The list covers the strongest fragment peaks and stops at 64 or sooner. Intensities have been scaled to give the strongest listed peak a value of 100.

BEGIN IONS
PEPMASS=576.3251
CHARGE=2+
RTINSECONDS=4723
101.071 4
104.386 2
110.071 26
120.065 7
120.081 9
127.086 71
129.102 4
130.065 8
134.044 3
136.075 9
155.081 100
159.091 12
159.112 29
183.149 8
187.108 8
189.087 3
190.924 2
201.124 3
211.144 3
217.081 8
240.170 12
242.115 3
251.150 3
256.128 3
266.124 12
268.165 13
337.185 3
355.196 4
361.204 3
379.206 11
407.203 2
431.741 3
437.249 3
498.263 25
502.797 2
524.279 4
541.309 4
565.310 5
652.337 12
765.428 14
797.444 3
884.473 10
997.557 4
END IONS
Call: GPLSSVIHQLT (prob. 0.99)
Modified residues: none
Chemical formula: C51H86N14O16
Calculated monoisotopic mass: 1150.6346 Da
Matched intensity: 77%
Cleavages seen: 7 of 10
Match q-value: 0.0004
Fragment matches: y1 at 120.065; y3 at 361.204; y4 at 498.263; y7 at 797.444; y8 at 884.473; y9 at 997.557; b2 at 155.081; b3 at 268.165; b4 at 355.196; b6 at 541.309; b4-18 at 337.185; a2 at 127.086; a3 at 240.170; internal SV-28 at 159.112; internal PL-28 at 183.149; internal SV at 187.108; internal LS at 201.124; internal PL at 211.144; internal IH at 251.150; internal HQ at 266.124; internal IHQ at 379.206; internal SVIH at 437.249; imm Q at 101.071; imm H at 110.071

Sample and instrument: Sample details: organism: Mycobacterium smegmatis; material: cell lysate immunoprecipitate; treatment: anti-FLAG pull-down; time: 12 h growth. Digestion was done with trypsin. Peptides were fragmented with HCD and the spectra were recorded on orbitrap.